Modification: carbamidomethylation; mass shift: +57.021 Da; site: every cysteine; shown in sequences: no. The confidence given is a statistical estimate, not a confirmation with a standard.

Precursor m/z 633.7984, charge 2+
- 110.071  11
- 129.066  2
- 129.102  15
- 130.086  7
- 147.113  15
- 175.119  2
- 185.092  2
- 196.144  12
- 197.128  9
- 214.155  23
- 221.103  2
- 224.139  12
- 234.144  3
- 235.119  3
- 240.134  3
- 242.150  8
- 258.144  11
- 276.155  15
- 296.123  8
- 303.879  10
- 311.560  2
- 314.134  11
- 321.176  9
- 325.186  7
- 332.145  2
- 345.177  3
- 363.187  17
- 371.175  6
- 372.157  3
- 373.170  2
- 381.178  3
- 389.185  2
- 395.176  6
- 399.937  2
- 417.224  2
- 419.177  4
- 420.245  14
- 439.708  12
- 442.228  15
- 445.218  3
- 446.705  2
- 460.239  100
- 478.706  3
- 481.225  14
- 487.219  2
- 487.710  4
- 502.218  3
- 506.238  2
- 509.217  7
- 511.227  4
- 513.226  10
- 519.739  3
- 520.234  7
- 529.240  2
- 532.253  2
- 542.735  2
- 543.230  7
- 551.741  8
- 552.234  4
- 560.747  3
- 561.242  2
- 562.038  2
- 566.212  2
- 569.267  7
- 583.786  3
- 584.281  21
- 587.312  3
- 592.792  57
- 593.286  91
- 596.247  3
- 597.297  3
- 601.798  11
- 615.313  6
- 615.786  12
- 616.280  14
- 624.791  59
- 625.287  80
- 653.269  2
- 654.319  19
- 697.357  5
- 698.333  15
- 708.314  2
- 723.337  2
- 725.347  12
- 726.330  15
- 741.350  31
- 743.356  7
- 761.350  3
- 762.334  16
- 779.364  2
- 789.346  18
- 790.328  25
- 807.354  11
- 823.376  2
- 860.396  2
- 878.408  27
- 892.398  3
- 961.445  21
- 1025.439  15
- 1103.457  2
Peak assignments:
- 110.071: imm. H
- 129.102: y1-18
- 130.086: y1-17
- 147.113: y1
- 185.092: internal PS
- 214.155: a2
- 224.139: b2-18
- 235.119: internal HP
- 242.150: b2
- 258.144: y2-18
- 276.155: y2
- 296.123: internal PSE-18
- 314.134: internal PSE
- 325.186: b3-64
- 345.177: y3-18
- 363.187: y3
- 371.175: y7(2+)
- 372.157: b3-17
- 389.185: b3
- 395.176: b7-18(2+)
- 419.177: internal HSGH
- 439.708: y8(2+)
- 442.228: y4-18
- 460.239: y4
- 481.225: y9-64(2+)
- 487.219: b9-18(2+)
- 487.710: b9-17(2+)
- 509.217: b4-17
- 513.226: y9(2+)
- 551.741: b10-18(2+)
- 552.234: b10-17(2+)
- 560.747: b10(2+)
- 596.247: b5-17
- 597.297: y5
- 601.798: precursor-64(2+)
- 624.791: precursor-18(2+)
- 625.287: precursor-17(2+)
- 653.269: b6-17
- 654.319: y6
- 723.337: y7-18
- 741.350: y7
- 743.356: b7-64
- 779.364: a7
- 789.346: b7-18
- 790.328: b7-17
- 807.354: b7
- 860.396: y8-18
- 878.408: y8
- 961.445: y9-64
- 1025.439: y9
- 1103.457: b10-17
Best match: QLM[+15.9949]HSGHPSEK, 99%
Modifications: oxidation on M3
Molecular formula: C52H83N17O18S
Monoisotopic mass: 1265.5823 Da
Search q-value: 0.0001
Source protein: Spectrin beta chain, non-erythrocytic 1 (SPTBN1, Q01082)
Protein positions: 914-924
Species: Homo sapiens

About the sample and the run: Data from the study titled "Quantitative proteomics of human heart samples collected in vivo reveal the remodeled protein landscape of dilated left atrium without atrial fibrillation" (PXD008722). Material from Homo sapiens was analysed. Conditions of this sample: material: right atrium biopsy; clinical group: mitral valve regurgitation; fraction: 4. Proteolysis was carried out with trypsin. Fragmentation by HCD; spectra measured on Q Exactive.